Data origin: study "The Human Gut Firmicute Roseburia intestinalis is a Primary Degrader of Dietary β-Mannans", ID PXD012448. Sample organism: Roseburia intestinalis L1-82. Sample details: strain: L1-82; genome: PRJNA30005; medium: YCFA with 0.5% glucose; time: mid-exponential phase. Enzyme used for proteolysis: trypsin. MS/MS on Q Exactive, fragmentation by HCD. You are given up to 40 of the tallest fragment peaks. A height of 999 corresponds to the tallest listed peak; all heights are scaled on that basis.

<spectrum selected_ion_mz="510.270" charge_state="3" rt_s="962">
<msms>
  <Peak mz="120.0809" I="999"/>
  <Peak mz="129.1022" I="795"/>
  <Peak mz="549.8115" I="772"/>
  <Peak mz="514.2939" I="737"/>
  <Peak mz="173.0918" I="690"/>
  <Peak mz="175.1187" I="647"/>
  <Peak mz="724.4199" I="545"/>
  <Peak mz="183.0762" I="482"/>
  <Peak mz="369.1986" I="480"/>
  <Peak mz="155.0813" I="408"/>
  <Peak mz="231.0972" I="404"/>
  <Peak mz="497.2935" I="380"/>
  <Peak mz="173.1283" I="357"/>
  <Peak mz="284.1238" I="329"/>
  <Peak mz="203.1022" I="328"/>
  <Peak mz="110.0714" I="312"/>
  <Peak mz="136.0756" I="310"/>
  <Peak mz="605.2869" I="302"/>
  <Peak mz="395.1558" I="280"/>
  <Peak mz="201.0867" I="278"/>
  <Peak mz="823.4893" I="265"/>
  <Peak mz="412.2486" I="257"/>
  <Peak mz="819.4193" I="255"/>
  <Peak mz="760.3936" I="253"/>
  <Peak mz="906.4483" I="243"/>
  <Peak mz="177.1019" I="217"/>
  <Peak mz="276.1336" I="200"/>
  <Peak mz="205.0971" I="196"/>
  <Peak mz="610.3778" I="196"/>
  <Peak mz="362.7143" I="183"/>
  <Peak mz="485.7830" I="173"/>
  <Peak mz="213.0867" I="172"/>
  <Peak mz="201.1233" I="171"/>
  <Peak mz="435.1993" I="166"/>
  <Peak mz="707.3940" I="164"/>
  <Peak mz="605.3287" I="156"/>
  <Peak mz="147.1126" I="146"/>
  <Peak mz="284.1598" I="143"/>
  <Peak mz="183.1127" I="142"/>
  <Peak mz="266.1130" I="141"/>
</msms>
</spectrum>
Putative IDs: {"EATEAGFVNLKGHR": "very high"}
Matched intensity: 70%
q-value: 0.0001
Protein: Phosphoserine aminotransferase (serC, C7GAG2)
Residues: 314-327
Protein's organism: Roseburia intestinalis
Order taken from the database: E1-A2, T3-E4, G12-H13
Fragment ions:
mz,ion
110.0714,immonium H
120.0809,immonium F
173.0918,a2
175.1187,y1
177.1019,int GF-CO
183.0762,b2-H2O
201.0867,b2
203.1022,int TE-CO
205.0971,int GF
213.0867,int TE-H2O
231.0972,int TE
276.1336,int AGF
284.1238,b3-H2O
362.7143,y6++
369.1986,y3
412.2486,y7++
485.7830,y8++
497.2935,y4
514.2939,y9++
549.8115,y10++
605.3287,y11-H2O++
610.3778,y5
707.3940,y6-NH3
724.4199,y6
823.4893,y7